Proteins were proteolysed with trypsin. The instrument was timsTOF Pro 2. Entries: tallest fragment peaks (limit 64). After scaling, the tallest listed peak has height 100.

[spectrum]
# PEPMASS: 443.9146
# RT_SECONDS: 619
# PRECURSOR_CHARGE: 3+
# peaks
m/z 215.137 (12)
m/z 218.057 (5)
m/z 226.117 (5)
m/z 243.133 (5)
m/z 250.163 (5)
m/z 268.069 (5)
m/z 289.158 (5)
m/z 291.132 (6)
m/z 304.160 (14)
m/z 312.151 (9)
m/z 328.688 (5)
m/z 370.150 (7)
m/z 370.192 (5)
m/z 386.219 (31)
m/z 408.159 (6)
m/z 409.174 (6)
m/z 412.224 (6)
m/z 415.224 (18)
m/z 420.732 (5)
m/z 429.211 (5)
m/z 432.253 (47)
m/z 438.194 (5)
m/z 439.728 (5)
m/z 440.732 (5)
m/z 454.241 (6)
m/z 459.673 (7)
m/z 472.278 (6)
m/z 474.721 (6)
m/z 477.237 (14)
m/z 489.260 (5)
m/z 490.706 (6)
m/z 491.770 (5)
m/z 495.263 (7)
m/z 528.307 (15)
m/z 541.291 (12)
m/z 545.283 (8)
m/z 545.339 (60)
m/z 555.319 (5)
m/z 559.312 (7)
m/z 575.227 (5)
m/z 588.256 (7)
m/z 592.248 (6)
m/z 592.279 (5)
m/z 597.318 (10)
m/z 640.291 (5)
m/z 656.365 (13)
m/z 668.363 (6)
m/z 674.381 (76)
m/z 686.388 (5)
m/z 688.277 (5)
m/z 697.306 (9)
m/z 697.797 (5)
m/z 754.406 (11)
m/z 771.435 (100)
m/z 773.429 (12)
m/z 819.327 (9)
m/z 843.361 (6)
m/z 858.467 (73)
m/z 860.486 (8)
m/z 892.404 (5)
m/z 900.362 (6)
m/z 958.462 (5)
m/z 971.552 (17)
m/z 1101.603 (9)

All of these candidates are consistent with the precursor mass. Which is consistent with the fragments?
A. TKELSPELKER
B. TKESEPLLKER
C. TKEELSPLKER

A fits best.

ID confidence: high
Explained peaks:
ion	m/z
internal-EL-CO	215.14
internal-EL	243.13
y2	304.16
b6++	328.69
y6++	386.22
y3-NH3	415.22
y7-H2O++	420.73
y3	432.25
b4	472.28
y4-NH3	528.31
b5-H2O	541.29
y4	545.34
b5	559.31
b6	656.37
y5	674.38
y6-NH3	754.41
y6	771.44
y7	858.47
y8	971.55